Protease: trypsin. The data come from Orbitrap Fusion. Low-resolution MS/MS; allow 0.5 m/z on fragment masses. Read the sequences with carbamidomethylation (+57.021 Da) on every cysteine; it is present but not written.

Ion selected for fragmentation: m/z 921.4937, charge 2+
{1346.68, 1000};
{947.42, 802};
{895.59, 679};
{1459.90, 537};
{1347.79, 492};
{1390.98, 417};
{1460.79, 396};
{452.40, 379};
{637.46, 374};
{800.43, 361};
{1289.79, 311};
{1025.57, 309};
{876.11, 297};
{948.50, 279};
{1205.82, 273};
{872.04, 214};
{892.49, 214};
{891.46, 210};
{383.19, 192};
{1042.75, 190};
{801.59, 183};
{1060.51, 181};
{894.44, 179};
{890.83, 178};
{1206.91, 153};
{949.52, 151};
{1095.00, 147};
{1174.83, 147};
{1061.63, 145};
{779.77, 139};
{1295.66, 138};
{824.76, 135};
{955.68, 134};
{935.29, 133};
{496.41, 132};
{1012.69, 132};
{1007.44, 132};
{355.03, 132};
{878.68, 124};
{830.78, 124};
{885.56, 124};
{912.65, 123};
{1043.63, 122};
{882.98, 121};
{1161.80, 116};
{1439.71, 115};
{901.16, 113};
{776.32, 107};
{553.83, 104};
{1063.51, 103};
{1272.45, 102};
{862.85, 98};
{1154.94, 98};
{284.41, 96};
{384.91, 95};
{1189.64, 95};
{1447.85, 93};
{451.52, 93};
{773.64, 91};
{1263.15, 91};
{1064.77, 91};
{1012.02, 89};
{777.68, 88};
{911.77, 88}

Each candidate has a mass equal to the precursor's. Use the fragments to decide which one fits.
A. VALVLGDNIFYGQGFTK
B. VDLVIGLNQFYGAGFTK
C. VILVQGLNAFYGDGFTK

Option A: VALVLGDNIFYGQGFTK. Matching b and y ions: 21 for A, 7 for B and 6 for C.

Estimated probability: 99%
Matched peaks: {"284.41": "b3", "383.19": "b4", "452.40": "y4", "496.41": "b5", "637.46": "y6", "800.43": "y7", "801.59": "y7 M+1", "872.04": "y16++", "878.68": "b9-NH3", "895.59": "b9", "912.65": "precursor-H2O++", "947.42": "y8", "948.50": "y8 M+1", "1042.75": "b10", "1043.63": "b10 M+1", "1060.51": "y9", "1061.63": "y9 M+1", "1174.83": "y10", "1205.82": "b11", "1206.91": "b11 M+1", "1289.79": "y11", "1346.68": "y12", "1347.79": "y12 M+1", "1390.98": "b13", "1447.85": "b14", "1459.90": "y13", "1460.79": "y13 M+1"}